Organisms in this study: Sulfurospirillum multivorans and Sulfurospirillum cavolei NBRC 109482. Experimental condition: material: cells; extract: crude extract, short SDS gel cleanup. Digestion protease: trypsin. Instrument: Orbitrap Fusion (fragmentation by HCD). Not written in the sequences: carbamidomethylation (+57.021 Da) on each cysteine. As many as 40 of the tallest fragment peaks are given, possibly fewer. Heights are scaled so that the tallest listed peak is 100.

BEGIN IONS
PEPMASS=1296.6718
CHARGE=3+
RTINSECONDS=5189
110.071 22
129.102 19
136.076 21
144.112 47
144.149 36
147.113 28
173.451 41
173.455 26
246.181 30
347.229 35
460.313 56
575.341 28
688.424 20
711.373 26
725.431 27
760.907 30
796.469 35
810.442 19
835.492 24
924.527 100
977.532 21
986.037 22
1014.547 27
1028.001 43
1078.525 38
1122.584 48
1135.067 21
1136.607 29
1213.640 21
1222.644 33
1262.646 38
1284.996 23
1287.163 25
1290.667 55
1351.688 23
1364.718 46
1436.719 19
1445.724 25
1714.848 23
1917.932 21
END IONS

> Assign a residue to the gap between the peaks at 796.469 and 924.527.
A residue mass of 128.059, that of glutamine (Q), matches the observed gap of 128.058.

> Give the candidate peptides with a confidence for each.
RVNELLAQPDIDGVVITHGTDTVEETSYFLDLTVK, probability 99%

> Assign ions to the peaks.
110.071 → imm H
129.102 → y1-H2O
136.076 → imm Y
147.113 → y1
246.181 → y2
347.229 → y3
460.313 → y4
575.341 → y5
688.424 → y6
711.373 → b13++
725.431 → b6
760.907 → b14++
796.469 → b7
810.442 → b15++
835.492 → y7
924.527 → b8
977.532 → b18-NH3++
986.037 → b18++
1014.547 → b19++
1028.001 → y18++
1078.525 → y19++
1122.584 → b21++
1135.067 → y20++
1136.607 → b10
1213.640 → b23-H2O++
1222.644 → b23++
1262.646 → y23++
1287.163 → b24++
1290.667 → prec-H2O+++
1351.688 → b25++
1364.718 → b12
1436.719 → b27-H2O++
1445.724 → b27++
1714.848 → b31++
1917.932 → y17

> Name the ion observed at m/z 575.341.
m/z 575.341, ion y5, the last 5 residues (DLTVK), charge 1+.